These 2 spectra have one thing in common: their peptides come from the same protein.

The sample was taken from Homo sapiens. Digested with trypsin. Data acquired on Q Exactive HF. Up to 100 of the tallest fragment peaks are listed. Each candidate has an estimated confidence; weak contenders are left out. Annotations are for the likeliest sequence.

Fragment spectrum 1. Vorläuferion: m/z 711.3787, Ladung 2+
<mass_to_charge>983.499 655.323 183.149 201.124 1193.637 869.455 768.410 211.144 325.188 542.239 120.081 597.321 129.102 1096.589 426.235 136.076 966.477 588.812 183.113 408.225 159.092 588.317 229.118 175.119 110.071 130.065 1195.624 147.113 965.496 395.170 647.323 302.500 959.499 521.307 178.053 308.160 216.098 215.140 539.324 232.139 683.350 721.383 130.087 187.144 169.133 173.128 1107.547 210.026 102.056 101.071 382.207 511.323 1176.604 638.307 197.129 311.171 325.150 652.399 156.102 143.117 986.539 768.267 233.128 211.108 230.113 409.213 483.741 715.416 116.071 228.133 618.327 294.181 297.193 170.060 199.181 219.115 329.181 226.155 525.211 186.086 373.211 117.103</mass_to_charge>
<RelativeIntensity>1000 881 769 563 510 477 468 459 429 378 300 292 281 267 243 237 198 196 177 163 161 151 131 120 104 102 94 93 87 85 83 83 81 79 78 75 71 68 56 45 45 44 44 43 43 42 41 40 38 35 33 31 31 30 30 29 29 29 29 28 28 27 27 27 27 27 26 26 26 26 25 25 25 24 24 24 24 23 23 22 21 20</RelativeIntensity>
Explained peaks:
a1	102.056
imm(F)	120.081
internal-VP-CO	169.133
y1	175.119
internal-PL-CO	183.149
internal-TI-CO	187.144
internal-VP	197.129
a2	201.124
b2-H2O	211.108
internal-PL	211.144
internal-TI	215.140
internal-NT	216.098
internal-LN	228.133
b2	229.118
y2	232.139
b3-H2O	308.160
internal-LNT-H2O	311.171
internal-PLN	325.188
internal-LNT	329.181
y3	395.170
internal-PLNT	426.235
y8-NH3++	483.741
y4-NH3	525.211
y4	542.239
y10-H2O++	588.317
y10-NH3++	588.812
y10++	597.321
internal-PLNTII	652.399
y5	655.323
y6	768.410
y7	869.455
y8-H2O	965.496
y8-NH3	966.477
y8	983.499
y9	1096.589
y10-NH3	1176.604
y10	1193.637
Top candidate: EVPLNTIIFM(+31.99)GR (confidence 0.90)

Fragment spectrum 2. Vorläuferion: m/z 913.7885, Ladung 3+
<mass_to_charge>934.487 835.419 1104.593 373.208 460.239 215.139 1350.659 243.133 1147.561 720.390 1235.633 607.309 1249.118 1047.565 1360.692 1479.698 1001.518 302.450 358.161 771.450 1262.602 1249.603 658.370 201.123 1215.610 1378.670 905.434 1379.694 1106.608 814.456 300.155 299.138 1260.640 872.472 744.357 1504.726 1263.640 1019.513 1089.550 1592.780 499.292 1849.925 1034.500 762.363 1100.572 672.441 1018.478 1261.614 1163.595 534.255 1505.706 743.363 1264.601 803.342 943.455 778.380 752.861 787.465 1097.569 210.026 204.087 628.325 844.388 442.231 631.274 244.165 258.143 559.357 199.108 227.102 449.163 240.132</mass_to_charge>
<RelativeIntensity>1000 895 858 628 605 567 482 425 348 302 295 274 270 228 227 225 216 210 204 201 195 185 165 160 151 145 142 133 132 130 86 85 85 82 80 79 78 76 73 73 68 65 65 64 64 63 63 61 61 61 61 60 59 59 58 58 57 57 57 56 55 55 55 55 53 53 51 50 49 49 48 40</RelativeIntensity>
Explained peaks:
internal-PE-CO	199.108
internal-SL	201.123
a2	215.139
internal-PE	227.102
b2	243.133
y2-H2O	258.143
b3	358.161
y3	373.208
y4-H2O	442.231
internal-EDGF	449.163
y4	460.239
y5	607.309
b6-H2O	631.274
y6	720.390
b7-H2O	744.357
b13++	752.861
b7	762.363
y7	835.419
y8	934.487
b9	1019.513
y9	1047.565
y19++	1089.550
y10	1104.593
b10	1147.561
y11	1235.633
y22++	1249.118
b11	1260.640
y12	1350.659
y13	1479.698
b13	1504.726
y14	1592.780
Top candidate: IEDGFSLKEQLQ(+0.98)DMGLVDLFSPEK (confidence 0.99)

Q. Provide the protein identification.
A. Antithrombin-III (SERPINC1, P01008).

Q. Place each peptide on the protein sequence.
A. IEDGFSLKEQLQDMGLVDLFSPEK (357-380), EVPLNTIIFMGR (446-457).

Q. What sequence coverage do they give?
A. That is 36 of 464 residues, so 8%.